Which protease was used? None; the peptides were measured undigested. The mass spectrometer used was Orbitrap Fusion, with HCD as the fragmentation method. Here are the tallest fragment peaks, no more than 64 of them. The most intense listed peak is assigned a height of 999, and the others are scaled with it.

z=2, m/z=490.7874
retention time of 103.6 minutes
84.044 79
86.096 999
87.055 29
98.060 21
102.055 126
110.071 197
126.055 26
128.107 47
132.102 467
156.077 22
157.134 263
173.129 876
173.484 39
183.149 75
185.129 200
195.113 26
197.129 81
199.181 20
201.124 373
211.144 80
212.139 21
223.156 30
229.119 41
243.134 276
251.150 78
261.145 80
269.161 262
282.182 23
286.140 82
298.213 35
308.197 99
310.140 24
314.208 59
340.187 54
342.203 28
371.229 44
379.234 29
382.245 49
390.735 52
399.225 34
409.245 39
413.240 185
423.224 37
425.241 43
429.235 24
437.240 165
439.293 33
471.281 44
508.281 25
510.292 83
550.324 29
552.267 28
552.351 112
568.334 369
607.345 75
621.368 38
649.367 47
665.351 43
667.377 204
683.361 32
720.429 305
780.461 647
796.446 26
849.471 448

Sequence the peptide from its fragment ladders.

Precursor m/z = 490.7874, charge = 2+, neutral mass = 979.560 Da.

From a start of water plus a proton (19.018), the y ions read from the C-terminal end:
y1 132.102: +113.084 = L/I
y2 261.145: +129.043 = E
y4 471.281: +210.136 = a mass that would fit L/I + P
y5 568.334: +97.053 = P
y6 683.361: +115.027 = D
y7 796.446: +113.085 = L/I
Difference between MH+ and the last y ion: 184.12 = a mass that would fit A + L/I

Series: b; read from: N-terminus; start: a proton (1.007):
b2 185.129: +184.122 = a mass that would fit A + L/I
b3 298.213: +113.084 = L/I
b4 413.240: +115.027 = D
b5 510.292: +97.052 = P
b6 607.345: +97.053 = P
b7 720.429: +113.084 = L/I
b8 849.471: +129.042 = E
Gap from the last b ion to MH+ - H2O: 113.09 = L/I

So far the sequence reads (184.122 Da)LDPPLEL, with masses in place of the unread parts. L = Leu or Ile.

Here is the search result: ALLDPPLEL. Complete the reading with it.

AL accounts for the 184.122 gap (calc. 184.121).
Its calculated mass is 979.559 Da, and the precursor gives 979.560.

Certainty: 0.99
What each peak is: 132.102 is y1; 261.145 is y2; 471.281 is y4; 568.334 is y5; 683.361 is y6; 796.446 is y7; 185.129 is b2; 298.213 is b3; 413.240 is b4; 510.292 is b5; 607.345 is b6; 720.429 is b7; 849.471 is b8; 243.134 is y2-H2O; 550.324 is y5-H2O; 665.351 is y6-H2O; 157.134 is a2; 183.149 is int. PL-CO; 195.113 is int. PP; 211.144 is int. PL; 229.119 is int. LD; 308.197 is int. PPL; 310.140 is int. DPP; 340.187 is int. PLE; 342.203 is int. LLD; 423.224 is int. LDPP; 437.240 is int. PPLE; 84.044 is immonium E-H2O; 86.096 is immonium L/I; 102.055 is immonium E
Another precursor seems to contribute: SILDGLIHL, 2+, precursor 490.79. Ions: 201.124 is b2; 269.161 is y2; 314.208 is b3; 382.245 is y3; 429.235 is b4; 552.351 is y5; 667.377 is y6; 780.461 is y7